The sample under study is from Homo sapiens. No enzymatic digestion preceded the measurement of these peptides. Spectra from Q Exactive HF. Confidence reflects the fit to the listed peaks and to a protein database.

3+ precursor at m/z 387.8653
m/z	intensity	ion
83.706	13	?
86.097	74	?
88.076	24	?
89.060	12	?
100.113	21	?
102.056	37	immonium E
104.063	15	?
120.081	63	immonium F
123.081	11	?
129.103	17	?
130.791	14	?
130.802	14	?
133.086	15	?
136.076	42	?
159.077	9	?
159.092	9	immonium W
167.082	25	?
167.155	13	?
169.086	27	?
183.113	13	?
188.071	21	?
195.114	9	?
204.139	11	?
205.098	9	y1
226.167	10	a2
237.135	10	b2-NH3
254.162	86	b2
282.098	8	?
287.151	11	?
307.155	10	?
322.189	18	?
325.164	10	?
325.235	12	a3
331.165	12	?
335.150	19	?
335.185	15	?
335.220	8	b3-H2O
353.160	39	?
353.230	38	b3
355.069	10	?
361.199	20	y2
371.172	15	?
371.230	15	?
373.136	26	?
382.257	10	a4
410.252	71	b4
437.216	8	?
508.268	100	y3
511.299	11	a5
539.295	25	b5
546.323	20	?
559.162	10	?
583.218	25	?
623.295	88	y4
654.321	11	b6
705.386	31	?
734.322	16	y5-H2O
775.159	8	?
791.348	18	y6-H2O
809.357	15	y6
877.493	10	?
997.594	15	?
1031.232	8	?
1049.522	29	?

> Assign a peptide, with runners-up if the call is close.
RPVGEDFRW
Est. probability: 99%

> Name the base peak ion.
m/z 508.268 is identified as y3, representing the last 3 residues (FRW), charge 1+.

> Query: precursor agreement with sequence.
Computed m/z 387.8648, giving +1.2 ppm error.

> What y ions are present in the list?
y1, y2, y3, y4 and y6.